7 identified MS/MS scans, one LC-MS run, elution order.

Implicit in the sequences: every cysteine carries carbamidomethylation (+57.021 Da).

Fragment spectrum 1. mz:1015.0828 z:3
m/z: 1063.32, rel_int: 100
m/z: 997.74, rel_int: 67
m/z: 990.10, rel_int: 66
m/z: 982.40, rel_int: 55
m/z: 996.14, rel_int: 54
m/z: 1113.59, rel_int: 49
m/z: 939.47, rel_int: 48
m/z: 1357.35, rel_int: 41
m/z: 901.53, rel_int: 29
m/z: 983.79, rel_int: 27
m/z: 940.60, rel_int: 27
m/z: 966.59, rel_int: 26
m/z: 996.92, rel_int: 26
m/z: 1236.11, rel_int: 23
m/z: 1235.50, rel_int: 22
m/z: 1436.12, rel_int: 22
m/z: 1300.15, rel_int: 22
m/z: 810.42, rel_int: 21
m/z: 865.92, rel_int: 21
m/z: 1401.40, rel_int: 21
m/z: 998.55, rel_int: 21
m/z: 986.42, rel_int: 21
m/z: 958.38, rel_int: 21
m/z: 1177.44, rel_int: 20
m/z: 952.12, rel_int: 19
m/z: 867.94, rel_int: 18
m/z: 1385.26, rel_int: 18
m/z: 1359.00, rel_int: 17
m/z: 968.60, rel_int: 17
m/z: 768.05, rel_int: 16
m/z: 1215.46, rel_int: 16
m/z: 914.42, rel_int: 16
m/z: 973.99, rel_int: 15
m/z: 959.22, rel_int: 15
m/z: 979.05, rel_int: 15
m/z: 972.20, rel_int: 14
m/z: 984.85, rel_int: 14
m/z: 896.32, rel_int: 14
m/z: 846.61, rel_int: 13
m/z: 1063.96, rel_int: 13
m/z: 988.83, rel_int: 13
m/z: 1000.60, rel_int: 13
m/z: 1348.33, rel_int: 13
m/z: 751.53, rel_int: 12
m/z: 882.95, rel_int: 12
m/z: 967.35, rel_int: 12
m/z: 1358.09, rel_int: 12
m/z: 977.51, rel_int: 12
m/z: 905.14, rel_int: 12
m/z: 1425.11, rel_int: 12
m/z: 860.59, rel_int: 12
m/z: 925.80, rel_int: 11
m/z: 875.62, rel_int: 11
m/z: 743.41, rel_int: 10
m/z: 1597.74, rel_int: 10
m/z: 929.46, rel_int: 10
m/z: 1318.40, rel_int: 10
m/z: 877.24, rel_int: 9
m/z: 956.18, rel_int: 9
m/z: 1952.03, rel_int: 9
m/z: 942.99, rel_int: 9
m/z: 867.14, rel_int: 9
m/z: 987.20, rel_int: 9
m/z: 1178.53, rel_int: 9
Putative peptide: GDASDEDEVFEDDEELDEEQKNDDKK
Probability correct: 0.90
Chemical formula: C122H183N31O60
Precursor mass error: +1.5 ppm
Measured neutral mass: 3042.227 Da
Residues the ladder does not order: A3-S4, D5-E6, D7-V9, E14-D17, Q20-D24
Explained peaks:
875.62  y7
810.42  y13++
867.94  y14++
925.80  y15++
990.10  y16++
1063.32  y17++
1235.50  y20++
1357.35  y22++
1436.12  y24++
996.14  y25+++
956.18  b17++
1385.26  b24++
966.59  b25+++
986.42  y8-H2O

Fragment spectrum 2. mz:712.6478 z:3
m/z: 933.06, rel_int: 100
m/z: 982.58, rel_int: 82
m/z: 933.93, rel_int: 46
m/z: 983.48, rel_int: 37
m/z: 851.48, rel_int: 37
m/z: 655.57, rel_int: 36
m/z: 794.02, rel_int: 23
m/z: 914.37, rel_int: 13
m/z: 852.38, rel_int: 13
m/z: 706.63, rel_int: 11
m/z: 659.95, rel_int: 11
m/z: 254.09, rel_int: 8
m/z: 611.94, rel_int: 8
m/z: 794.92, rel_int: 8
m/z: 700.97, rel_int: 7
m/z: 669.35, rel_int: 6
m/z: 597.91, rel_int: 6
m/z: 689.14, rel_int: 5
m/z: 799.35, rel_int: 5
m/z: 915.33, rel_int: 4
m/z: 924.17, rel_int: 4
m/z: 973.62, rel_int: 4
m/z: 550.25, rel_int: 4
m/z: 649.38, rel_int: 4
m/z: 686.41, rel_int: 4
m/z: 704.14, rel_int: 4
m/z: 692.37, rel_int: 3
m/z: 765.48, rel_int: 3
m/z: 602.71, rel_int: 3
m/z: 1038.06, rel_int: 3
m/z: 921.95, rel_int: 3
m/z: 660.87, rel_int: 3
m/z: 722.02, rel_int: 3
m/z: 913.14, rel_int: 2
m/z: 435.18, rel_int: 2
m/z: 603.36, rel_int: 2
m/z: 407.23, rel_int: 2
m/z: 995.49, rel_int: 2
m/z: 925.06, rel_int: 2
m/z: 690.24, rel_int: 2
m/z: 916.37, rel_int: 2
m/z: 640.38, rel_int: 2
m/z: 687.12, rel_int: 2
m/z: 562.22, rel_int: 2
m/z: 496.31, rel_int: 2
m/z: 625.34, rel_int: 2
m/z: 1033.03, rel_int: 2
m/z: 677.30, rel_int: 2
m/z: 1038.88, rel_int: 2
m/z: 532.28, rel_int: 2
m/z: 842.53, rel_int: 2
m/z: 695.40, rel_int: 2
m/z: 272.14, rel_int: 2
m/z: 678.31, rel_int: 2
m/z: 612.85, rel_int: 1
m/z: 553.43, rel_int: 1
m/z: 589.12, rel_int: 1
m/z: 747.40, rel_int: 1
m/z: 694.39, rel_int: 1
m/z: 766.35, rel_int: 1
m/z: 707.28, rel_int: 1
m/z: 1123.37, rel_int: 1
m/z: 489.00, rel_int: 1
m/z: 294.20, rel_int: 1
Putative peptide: ATVYDGSYHEVDSSEMAFK
Probability correct: 0.99
Chemical formula: C93H134N22O34S
Precursor mass error: +2.9 ppm
Measured neutral mass: 2134.922 Da
Residues the ladder does not order: A1-T2, Y8-V11, S13-A17, F18-K19
Explained peaks:
799.35  y7
914.37  y8
722.02  y12++
765.48  y13++
794.02  y14++
851.48  y15++
933.06  y16++
982.58  y17++
655.57  y17+++
435.18  b4
550.25  b5
611.94  b11++
669.35  b12++
921.95  b17++
254.09  b3-H2O
407.23  a4
706.63  prec-H2O+++
915.33  y8 isotope

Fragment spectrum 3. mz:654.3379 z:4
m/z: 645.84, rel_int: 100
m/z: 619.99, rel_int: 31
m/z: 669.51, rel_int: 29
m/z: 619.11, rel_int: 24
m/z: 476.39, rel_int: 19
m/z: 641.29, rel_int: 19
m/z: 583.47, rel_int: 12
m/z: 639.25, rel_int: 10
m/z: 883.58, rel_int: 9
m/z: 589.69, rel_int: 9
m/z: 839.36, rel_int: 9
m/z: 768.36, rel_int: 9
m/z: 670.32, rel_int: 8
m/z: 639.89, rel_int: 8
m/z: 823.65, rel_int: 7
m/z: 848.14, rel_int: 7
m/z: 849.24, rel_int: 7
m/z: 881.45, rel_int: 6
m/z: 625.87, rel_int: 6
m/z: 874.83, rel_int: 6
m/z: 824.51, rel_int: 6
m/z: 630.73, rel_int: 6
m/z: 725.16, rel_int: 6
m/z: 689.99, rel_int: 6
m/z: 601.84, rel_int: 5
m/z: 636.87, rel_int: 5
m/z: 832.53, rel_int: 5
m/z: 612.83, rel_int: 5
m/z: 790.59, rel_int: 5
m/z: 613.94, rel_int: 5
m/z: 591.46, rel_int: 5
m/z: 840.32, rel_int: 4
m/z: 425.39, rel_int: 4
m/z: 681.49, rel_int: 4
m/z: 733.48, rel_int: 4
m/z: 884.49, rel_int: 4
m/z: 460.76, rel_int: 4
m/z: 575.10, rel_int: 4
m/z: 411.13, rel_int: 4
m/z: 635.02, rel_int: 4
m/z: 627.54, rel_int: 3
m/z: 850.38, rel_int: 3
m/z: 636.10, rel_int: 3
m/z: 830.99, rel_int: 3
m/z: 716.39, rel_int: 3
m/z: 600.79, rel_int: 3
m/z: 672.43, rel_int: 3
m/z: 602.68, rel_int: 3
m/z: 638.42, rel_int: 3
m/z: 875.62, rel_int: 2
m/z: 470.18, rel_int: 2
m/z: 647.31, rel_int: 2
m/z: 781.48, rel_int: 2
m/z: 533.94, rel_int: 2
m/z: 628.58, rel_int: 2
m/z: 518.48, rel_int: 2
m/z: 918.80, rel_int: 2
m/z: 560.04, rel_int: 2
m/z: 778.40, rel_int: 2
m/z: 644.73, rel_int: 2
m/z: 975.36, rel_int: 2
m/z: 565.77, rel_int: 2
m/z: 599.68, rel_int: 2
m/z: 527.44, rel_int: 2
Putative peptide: KSQVFSTAADNQTAVDIHVLQGER
Probability correct: 0.99
Chemical formula: C111H180N34O39
Precursor mass error: +3.0 ppm
Measured neutral mass: 2613.322 Da
Residues the ladder does not order: K1-T7, A9-Q12, A14-D16, I17-R24
Explained peaks:
476.39  y8++
619.11  y11++
669.51  y12++
883.58  y16++
589.69  y16+++
778.40  b7
639.25  b12++
583.47  y10++ or y16-H2O+++
839.36  y15-H2O++ or y15-NH3++

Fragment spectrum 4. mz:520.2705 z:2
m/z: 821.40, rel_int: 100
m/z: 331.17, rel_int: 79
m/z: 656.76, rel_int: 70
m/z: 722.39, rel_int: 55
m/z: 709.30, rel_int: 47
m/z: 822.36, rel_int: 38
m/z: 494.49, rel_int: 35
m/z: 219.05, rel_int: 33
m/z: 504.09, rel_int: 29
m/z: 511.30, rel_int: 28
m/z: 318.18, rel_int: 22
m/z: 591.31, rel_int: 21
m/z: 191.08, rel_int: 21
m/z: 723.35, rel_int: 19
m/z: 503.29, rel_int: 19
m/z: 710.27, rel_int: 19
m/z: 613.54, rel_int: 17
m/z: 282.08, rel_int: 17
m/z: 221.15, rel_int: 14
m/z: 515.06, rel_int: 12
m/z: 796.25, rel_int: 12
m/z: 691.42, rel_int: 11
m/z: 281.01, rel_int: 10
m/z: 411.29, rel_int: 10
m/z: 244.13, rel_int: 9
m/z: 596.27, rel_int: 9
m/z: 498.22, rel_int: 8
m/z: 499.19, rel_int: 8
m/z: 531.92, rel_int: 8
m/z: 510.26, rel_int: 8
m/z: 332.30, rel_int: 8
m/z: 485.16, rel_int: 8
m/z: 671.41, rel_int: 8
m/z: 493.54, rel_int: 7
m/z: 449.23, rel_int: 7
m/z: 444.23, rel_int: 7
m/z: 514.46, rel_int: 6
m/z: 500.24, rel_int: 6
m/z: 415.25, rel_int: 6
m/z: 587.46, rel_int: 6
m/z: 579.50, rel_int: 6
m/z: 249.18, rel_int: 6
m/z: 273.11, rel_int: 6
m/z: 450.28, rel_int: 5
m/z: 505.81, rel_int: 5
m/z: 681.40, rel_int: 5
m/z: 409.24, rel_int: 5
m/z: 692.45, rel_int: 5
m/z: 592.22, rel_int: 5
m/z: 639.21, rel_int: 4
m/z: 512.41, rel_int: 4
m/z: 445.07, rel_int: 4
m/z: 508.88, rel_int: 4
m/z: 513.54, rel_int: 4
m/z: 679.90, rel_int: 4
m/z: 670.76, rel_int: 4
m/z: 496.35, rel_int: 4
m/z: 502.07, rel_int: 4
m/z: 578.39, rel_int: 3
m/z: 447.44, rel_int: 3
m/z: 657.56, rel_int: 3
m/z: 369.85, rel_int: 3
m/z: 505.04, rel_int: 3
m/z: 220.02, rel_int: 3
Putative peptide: SMVMFLSPK
Probability correct: 0.99
Chemical formula: C47H78N10O12S2
Precursor mass error: +2.1 ppm
Measured neutral mass: 1038.526 Da
Residues the ladder does not order: S1-M2, P8-K9
Explained peaks:
244.13  y2
331.17  y3
444.23  y4
591.31  y5
722.39  y6
821.40  y7
411.29  y7++
219.05  b2
318.18  b3
449.23  b4
596.27  b5
709.30  b6
796.25  b7
191.08  a2
511.30  prec-H2O++
592.22  y5 isotope
710.27  b6 isotope
723.35  y6 isotope
822.36  y7 isotope

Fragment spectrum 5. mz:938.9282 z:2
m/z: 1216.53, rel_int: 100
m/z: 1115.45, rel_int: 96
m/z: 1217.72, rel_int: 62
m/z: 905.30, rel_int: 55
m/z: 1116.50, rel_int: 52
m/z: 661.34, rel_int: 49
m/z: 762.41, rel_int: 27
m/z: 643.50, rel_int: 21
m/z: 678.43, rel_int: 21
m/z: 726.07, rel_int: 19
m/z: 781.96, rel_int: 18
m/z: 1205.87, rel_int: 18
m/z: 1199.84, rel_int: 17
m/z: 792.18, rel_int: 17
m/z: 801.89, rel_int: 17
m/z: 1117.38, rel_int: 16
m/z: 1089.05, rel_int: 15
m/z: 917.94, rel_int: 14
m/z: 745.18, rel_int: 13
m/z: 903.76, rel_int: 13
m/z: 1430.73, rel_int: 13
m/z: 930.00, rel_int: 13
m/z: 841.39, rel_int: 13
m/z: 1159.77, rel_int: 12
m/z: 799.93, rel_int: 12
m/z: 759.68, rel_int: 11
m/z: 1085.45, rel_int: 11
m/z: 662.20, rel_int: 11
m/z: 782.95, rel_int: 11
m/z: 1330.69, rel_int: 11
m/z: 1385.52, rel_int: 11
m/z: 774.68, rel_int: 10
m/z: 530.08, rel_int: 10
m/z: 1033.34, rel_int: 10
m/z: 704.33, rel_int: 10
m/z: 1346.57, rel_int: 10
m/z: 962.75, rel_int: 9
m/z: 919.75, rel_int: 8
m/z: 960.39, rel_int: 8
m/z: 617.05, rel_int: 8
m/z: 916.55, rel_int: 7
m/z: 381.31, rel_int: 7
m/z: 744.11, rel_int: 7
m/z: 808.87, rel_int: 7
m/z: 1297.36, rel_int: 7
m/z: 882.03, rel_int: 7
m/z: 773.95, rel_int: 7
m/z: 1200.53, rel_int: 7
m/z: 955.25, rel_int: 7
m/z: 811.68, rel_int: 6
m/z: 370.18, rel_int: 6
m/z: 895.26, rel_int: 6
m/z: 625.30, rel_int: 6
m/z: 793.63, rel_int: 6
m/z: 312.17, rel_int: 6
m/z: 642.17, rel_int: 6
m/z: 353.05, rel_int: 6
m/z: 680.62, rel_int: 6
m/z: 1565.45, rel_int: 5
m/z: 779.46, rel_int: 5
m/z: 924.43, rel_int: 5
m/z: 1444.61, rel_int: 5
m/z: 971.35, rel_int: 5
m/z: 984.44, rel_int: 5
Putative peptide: DESDTITPILNWDDDK
Probability correct: 0.90
Chemical formula: C80H121N19O33
Precursor mass error: +2.4 ppm
Measured neutral mass: 1875.842 Da
Residues the ladder does not order: D1-D4, T5-I6, P8-I9, D13-K16
Explained peaks:
678.43  y5
792.18  y6
905.30  y7
1115.45  y9
1216.53  y10
1430.73  y12
661.34  b6
762.41  b7
1085.45  b10
1385.52  b12
530.08  b5-H2O
841.39  b8-H2O
930.00  prec-H2O++
662.20  b6 isotope
1116.50  y9 isotope
1217.72  y10 isotope

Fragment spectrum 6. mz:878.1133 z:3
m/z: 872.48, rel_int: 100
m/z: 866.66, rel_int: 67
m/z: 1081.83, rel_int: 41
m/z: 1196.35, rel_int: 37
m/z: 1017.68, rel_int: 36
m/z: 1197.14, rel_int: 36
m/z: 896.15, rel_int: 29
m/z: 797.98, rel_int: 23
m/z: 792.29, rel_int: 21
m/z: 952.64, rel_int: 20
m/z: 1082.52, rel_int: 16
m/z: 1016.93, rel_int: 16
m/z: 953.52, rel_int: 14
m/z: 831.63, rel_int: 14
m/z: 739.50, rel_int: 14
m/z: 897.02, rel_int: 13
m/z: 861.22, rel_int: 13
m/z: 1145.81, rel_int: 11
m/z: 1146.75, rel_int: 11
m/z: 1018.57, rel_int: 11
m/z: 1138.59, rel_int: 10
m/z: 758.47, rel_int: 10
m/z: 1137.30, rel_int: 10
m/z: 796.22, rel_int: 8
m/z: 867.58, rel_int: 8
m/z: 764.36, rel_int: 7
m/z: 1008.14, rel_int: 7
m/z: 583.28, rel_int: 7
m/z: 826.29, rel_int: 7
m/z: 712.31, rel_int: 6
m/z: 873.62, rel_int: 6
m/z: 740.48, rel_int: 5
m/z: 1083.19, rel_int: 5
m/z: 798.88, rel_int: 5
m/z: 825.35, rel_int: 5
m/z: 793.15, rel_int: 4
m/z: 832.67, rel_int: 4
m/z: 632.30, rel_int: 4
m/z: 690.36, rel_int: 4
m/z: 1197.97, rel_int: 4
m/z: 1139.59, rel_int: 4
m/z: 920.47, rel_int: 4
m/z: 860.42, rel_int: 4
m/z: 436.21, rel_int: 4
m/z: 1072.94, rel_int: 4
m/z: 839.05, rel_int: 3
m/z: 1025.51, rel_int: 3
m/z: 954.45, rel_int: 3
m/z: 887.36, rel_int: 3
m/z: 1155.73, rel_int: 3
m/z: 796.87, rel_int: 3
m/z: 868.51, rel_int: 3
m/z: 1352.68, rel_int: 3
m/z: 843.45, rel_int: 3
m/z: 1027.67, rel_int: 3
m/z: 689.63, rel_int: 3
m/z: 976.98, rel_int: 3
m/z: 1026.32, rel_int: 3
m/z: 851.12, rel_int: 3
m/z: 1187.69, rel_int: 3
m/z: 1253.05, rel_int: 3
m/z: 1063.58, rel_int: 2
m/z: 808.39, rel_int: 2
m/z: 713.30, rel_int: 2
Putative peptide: QLTQEEIEAIVDETIKETGAESAK
Probability correct: 0.99
Chemical formula: C111H186N28O45
Precursor mass error: +2.0 ppm
Measured neutral mass: 2631.318 Da
Residues the ladder does not order: Q1-L2, V11-D12, E13-I15, E17-K24
Explained peaks:
792.29  y8
920.47  y9
632.30  y12++
739.50  y14++
796.22  y15++
831.63  y16++
896.15  y17++
952.64  y18++
1016.93  y19++
1081.83  y20++
1145.81  y21++
1196.35  y22++
797.98  y22+++
583.28  b5-NH3
712.31  b6-NH3
825.35  b7-NH3
1025.51  b9-NH3
1138.59  b10-NH3
872.48  prec-H2O+++
713.30  b6-NH3 isotope
793.15  y8 isotope
1026.32  b9-NH3 isotope
1139.59  b10-NH3 isotope

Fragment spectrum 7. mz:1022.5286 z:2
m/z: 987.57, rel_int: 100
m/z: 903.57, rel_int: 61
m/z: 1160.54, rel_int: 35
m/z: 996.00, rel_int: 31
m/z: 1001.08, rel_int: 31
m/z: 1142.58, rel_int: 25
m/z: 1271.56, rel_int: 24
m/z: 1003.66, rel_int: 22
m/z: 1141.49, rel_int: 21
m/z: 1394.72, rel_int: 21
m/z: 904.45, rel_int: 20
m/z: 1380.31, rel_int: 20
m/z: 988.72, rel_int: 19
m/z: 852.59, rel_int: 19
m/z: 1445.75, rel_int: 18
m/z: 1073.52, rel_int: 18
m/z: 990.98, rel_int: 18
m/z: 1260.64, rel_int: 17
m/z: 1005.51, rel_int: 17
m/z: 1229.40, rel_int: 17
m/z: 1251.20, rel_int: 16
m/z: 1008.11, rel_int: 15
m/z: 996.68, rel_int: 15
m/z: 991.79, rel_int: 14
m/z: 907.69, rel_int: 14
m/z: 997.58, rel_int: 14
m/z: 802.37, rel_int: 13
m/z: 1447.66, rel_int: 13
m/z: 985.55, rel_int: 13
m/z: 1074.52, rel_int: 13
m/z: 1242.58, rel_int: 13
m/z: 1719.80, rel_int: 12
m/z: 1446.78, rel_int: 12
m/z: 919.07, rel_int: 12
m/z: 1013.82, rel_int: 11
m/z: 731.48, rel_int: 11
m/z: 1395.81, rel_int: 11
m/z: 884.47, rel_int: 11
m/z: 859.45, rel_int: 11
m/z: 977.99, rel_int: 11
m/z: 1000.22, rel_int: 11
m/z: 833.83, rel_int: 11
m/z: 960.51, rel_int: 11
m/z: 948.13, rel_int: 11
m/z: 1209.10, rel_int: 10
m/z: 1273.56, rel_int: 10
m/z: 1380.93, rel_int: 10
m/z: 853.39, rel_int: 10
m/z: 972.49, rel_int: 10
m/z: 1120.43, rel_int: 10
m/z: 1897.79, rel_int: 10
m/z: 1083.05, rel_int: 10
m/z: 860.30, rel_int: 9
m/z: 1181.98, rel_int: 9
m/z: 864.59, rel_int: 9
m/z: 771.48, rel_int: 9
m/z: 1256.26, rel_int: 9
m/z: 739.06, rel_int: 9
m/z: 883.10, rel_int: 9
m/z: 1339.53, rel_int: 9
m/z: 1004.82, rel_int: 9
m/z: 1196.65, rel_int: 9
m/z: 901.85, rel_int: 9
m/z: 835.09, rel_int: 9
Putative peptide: ADVAEIGDLSAVTADIENLK
Probability correct: 0.90
Chemical formula: C87H146N22O34
Precursor mass error: +2.7 ppm
Measured neutral mass: 2043.043 Da
Residues the ladder does not order: A1-I6, G7-D8, A11-V12, D15-L19
Explained peaks:
731.48  y6
802.37  y7
903.57  y8
1073.52  y10
1160.54  y11
1273.56  y12
1445.75  y14
884.47  b9
1141.49  b12
1242.58  b13
1897.79  b19
1142.58  y11-H2O
904.45  y8 isotope
1074.52  y10 isotope
1446.78  y14 isotope

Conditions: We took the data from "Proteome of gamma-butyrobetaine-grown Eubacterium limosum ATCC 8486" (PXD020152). The sample comes from Eubacterium limosum. The sample: strain: ATCC 8486; genome: CP019962.1; material: cells; treatment: gamma-butyrobetaine as growth substrate; dose: 50 mM; medium: defined anaerobic low salt medium. The protease used was trypsin. MS/MS acquired on Orbitrap Fusion. Fragment m/z values are accurate only to about 0.5.